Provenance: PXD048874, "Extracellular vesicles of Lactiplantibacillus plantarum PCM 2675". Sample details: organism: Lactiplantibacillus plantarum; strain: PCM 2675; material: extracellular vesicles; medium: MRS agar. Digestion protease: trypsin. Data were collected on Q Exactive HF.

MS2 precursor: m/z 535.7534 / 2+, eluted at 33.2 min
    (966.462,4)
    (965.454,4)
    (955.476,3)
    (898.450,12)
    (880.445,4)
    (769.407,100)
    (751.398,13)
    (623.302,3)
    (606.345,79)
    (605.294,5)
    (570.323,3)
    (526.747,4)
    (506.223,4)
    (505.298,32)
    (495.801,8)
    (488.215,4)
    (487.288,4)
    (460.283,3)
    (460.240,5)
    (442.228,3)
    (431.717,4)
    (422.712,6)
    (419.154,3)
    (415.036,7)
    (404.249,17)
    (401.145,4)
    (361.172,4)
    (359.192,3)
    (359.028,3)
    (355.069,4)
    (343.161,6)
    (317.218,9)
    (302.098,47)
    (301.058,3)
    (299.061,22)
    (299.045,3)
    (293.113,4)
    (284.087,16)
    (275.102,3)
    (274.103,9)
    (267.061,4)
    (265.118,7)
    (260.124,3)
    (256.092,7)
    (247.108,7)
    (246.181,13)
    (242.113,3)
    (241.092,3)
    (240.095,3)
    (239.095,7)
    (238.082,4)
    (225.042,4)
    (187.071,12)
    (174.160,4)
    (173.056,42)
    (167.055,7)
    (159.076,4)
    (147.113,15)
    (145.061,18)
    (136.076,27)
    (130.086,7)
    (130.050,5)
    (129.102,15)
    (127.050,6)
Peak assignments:
147.113: y1 +K
246.181: y2 +V
317.218: y3 +A
404.249: y4 +S
505.298: y5 +T
606.345: y6 +T
769.407: y7 +Y
898.450: y8 +E
955.476: y9 +G
173.056: b2 +N(+0.98)G
302.098: b3 +E
129.102: y1-H2O
130.086: y1-NH3
487.288: y5-H2O
751.398: y7-H2O
880.445: y8-H2O
284.087: b3-H2O
145.061: a2
274.103: a3
526.747: precursor-H2O^2
159.076: internal SA
187.071: internal GE
242.113: internal TSA-H2O
247.108: internal YT-H2O
260.124: internal TSA
265.118: internal YT
275.102: internal EY-H2O
293.113: internal EY
359.192: internal TSAV
361.172: internal TTSA
136.076: immonium Y
Putative peptide: N(+0.98)GEYTTSAVK
Estimated probability: 99%
Lower-ranked matches: none found
Chemical formula: C45H71N11O19
Calculated monoisotopic mass: 1069.4928 Da
Bond coverage: 9 of 9
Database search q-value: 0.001
Neutral mass: 1069.492 Da